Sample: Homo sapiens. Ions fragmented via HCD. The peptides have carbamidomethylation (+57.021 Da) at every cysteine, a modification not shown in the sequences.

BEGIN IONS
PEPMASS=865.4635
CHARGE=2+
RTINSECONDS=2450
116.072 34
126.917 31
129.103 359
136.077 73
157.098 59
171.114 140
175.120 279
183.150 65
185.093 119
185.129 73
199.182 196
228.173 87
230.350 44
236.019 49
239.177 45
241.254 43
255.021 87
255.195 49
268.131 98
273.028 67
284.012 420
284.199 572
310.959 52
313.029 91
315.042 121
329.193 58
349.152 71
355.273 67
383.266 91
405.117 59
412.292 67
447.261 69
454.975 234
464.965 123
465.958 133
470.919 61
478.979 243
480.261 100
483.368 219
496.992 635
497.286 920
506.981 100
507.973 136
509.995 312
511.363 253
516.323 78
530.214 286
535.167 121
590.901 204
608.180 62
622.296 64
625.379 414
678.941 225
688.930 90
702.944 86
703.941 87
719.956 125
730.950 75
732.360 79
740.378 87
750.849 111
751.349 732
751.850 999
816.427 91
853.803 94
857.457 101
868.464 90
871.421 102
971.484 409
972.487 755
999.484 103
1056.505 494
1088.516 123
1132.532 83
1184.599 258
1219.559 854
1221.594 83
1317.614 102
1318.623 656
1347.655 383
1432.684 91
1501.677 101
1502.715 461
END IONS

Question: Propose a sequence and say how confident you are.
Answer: KVALVYGQMNEPPGAR - 0.99

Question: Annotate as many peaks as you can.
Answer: immonium Y at 136.077, y1 at 175.120, b2 at 228.173, internal VAL at 284.199, internal YGQ at 349.152, internal VALV at 383.266, b4 at 412.292, internal ALVY at 447.261, y5-NH3 at 480.261, a5 at 483.368, y5 at 497.286, b5 at 511.363, y7 at 740.378, y8 at 871.421, y9 at 999.484, y10 at 1056.505, y11 at 1219.559, y12 at 1318.623, y14 at 1502.715

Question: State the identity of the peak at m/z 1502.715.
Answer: m/z 1502.715 is assigned as y14, that is, the last 14 residues (ALVYGQMNEPPGAR), charge 1+.